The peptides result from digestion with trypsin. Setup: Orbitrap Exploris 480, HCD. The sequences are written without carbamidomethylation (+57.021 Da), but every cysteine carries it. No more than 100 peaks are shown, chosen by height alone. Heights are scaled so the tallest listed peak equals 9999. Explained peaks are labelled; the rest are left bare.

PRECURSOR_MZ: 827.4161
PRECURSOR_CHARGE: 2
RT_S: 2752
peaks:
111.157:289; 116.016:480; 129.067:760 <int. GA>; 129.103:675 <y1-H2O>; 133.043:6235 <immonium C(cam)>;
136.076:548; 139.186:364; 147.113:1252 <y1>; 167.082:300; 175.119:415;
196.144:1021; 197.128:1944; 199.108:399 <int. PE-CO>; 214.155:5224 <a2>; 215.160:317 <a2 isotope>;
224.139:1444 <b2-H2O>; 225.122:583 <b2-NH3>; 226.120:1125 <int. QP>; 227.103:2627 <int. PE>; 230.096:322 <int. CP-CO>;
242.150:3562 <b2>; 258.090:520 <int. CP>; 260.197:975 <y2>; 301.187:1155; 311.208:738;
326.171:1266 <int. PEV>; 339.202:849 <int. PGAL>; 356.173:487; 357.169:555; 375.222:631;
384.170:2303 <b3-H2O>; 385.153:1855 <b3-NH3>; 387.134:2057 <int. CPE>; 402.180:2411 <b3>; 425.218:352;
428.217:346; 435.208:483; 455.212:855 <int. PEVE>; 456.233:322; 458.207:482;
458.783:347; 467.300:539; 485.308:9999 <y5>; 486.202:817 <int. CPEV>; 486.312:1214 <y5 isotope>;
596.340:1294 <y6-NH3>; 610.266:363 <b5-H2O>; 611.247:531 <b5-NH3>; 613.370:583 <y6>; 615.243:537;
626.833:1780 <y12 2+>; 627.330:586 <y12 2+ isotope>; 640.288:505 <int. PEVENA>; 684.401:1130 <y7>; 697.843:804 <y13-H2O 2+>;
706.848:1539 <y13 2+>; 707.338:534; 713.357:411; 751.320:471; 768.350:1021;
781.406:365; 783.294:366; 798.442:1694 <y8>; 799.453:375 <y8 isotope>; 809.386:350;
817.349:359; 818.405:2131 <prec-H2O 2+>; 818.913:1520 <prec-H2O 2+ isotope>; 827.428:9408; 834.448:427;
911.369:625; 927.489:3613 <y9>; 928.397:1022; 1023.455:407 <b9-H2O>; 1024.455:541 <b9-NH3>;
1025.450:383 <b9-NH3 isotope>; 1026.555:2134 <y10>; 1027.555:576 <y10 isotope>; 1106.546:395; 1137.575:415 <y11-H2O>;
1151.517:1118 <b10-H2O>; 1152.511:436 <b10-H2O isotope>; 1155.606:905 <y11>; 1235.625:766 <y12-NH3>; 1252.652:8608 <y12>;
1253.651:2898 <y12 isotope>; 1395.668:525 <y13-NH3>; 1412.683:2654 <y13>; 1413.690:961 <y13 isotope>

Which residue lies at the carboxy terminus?
Lysine, K.

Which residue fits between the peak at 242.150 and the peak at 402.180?
The gap comes to 160.030. The residue that fits is cysteine (C) with carbamidomethylation, residue mass 160.031.

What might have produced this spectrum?
QICPEVENAQPGALK
Confidence: confident
Competing matches: none in contention

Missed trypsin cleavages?
The peptide contains none.

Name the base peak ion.
The peak at m/z 485.308 belongs to y5, i.e. the last 5 residues (PGALK), charge 1+.

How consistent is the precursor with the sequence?
theoretical_mz=827.4169; error=-0.9 ppm.